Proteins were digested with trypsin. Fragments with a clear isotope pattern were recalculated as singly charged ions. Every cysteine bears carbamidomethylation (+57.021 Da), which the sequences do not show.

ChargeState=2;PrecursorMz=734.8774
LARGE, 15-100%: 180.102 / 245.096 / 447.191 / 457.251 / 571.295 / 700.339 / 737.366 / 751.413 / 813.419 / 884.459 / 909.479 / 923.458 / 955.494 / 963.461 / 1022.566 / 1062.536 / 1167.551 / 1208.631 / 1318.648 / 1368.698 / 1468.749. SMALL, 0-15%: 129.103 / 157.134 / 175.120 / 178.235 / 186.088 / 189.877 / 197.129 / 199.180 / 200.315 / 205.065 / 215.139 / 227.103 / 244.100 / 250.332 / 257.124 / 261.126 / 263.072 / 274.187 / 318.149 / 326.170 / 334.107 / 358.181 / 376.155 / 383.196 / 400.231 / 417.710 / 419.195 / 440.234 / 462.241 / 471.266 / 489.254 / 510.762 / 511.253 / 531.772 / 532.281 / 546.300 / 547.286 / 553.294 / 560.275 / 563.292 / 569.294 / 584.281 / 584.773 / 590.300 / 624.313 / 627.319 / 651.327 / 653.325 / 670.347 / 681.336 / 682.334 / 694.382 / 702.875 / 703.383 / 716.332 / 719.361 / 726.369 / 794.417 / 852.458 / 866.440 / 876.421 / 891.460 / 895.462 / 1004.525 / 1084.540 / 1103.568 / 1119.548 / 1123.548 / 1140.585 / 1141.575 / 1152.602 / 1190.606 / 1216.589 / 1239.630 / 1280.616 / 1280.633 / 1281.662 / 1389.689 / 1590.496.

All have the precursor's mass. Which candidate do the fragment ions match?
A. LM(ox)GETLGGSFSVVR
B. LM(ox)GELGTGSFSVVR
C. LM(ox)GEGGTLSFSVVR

Which one? B, LM(ox)GELGTGSFSVVR.

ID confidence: 99%
Annotation: y1 175.12 | y2 274.19 | y6 694.38 | y7 751.41 | y8 852.46 | y9 909.48 | y10 1022.57 | y12 1208.63 | b2 261.13 | b3 318.15 | b4 447.19 | b5 560.28 | y9-18 891.46 | y12-18 1190.61 | b2-64 197.13 | b4-64 383.20 | b7-18 700.34 | a4 419.20 | a5 532.28 | prec-64^2 702.88 | prec-17^2 726.37 | prec 1468.75 | int M(ox)GE 334.11